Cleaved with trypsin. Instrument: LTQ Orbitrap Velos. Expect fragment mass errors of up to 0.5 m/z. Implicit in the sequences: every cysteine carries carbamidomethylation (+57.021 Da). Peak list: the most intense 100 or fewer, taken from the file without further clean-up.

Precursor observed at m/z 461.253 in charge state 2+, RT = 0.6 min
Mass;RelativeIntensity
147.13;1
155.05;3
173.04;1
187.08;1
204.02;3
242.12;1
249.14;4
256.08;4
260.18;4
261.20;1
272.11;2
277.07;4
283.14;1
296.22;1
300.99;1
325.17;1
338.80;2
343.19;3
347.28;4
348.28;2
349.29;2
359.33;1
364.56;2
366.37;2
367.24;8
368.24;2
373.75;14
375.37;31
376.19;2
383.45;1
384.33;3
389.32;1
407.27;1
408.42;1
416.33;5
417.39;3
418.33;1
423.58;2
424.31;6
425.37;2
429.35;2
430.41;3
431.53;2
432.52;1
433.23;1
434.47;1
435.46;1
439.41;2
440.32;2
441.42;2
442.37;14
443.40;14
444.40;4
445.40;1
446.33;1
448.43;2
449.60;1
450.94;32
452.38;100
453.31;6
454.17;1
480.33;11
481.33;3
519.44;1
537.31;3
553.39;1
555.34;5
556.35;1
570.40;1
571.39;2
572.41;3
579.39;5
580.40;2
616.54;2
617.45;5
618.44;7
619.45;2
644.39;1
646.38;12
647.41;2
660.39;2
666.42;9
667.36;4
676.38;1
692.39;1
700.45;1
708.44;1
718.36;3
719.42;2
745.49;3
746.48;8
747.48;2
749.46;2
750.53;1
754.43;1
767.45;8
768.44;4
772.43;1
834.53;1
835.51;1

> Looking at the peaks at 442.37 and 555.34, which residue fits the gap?
The difference is 112.97, which corresponds to leucine or isoleucine (L/I), residue mass 113.08.

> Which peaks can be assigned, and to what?
y2 +GK	204.02
y3 +Y	367.24
y4 +L	480.33
y5 +V	579.39
y6 +S	666.42
y7 +T	767.45
y7++	384.33
b2 +GP	155.05
b3 +T	256.08
b4 +S	343.19
b5 +V	442.37
b6 +L	555.34
b7 +Y	718.36
y7-H2O++	375.37
b6-H2O	537.31
parent-H2O++	452.38
y3 13C	368.24
y4 13C	481.33
b6 13C	556.35
y5 13C	580.40
y6 13C	667.36
y7 13C	768.44

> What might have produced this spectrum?
GPTSVLYGK
Assignment confidence: very high, 99%

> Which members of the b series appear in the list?
b2, b3, b4, b5, b6 and b7.

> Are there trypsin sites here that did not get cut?
No, none.

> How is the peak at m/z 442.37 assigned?
You are looking at b5 at m/z 442.37, which corresponds to the first 5 residues (GPTSV), charge 1+.

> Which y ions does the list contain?
y2, y3, y4, y5, y6 and y7.